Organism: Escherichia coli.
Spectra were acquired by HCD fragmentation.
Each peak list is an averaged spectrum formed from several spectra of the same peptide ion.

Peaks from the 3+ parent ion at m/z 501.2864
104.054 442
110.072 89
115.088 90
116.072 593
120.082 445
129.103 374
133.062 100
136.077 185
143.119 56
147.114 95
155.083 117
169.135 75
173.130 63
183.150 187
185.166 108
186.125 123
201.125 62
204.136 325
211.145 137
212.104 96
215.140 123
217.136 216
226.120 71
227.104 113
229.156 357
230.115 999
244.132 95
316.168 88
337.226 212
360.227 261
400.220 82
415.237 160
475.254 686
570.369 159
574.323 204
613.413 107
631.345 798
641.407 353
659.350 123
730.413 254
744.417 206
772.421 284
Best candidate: APFVILMVGVN[+0.9840]GVGK
ID confidence: confident
Modifications: deamidation on N11
Molecular formula: C70H116N16O18S
Calculated monoisotopic mass: 1500.8374 Da
Bonds covered: 10 of 14
From protein: Signal recognition particle receptor FtsY (ftsY, P10121)
Protein positions: 292-306
Organism: Escherichia coli
Order taken from the database: A1-F3, G12-V13
Peak assignments: 631.345 (y7), 475.254 (y5), 120.082 (imm(F)), 104.054 (imm(M)), 129.103 (y1-H2O), 641.407 (b6), 204.136 (y2), 360.227 (y4), 730.413 (y8), 574.323 (y6), 415.237 (b4), 570.369 (int(PFVIL)), 186.125 (y2-H2O), 613.413 (a6), 147.114 (y1), 316.168 (b3)